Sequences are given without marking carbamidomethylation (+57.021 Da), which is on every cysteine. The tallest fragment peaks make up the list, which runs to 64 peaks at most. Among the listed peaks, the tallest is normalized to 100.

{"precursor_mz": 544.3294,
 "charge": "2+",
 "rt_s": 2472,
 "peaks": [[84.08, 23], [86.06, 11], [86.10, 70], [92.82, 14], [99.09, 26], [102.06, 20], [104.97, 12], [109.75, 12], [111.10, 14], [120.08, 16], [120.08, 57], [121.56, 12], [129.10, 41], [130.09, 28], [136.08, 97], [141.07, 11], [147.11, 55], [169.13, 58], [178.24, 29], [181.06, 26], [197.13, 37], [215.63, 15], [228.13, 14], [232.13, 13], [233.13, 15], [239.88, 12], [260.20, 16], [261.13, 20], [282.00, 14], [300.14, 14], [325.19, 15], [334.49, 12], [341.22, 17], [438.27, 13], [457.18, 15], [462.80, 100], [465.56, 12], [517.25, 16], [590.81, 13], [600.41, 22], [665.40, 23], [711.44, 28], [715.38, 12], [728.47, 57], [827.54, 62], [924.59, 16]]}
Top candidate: YPVQLNILK - 0.99
Monoisotopic mass: 1086.6437 Da; Error: +0.5 ppm; Share of listed intensity explained: 68%; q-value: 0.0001; Measured neutral mass: 1086.644 Da; Order taken from the database: L5-N6
Assignments:
84.08  imm. K-NH3
86.10  imm. L/I
129.10  y1-H2O+
130.09  y1-NH3+
136.08  imm. Y
147.11  y1+
169.13  internal PV-CO
197.13  internal PV
228.13  internal VQ
233.13  a2+
260.20  y2+
261.13  b2+
325.19  internal PVQ
341.22  internal VQL
438.27  internal PVQL
462.80  y8++
600.41  y5+
665.40  internal PVQLNI
711.44  y6-NH3+
715.38  b6+
728.47  y6+
827.54  y7+
924.59  y8+

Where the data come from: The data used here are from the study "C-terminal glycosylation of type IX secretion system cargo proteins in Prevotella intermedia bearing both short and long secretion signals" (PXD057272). Derived from Prevotella intermedia ATCC 25611 = DSM 20706. The sample: strain: ATCC 25611; medium: brain-heart infusion and tryptic soy broth with hemin, vitamin K and cysteine; time: 24 h growth. Peptides were produced with trypsin as the protease. MS/MS acquired on Orbitrap Fusion Lumos.